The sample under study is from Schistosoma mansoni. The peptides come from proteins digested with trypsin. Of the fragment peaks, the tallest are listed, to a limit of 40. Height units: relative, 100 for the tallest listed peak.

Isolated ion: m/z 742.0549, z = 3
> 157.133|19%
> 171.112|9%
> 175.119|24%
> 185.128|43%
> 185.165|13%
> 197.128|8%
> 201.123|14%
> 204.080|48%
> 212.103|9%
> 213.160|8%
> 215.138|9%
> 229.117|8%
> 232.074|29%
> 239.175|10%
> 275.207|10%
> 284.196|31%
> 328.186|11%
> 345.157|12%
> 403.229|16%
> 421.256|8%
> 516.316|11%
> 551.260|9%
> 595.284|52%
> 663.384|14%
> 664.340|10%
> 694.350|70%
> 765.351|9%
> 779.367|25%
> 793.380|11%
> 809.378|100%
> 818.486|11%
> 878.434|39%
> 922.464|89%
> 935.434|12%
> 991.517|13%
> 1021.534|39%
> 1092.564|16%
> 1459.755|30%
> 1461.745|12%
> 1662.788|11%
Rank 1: C[Carbamidomethyl]ALGIIHPNSDIDGMEILKK [90%]
Formula: C96H162N26O30S2; Calculated monoisotopic mass: 2223.1392 Da; Mass error: +1.7 ppm; Explained intensity: 15%; Bonds covered: 5 of 19; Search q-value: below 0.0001; Measured neutral mass: 2223.143 Da
Explained peaks:
y2: 275.207
y7: 818.486
y13: 1459.755
b2: 232.074
b3: 345.157
a2: 204.080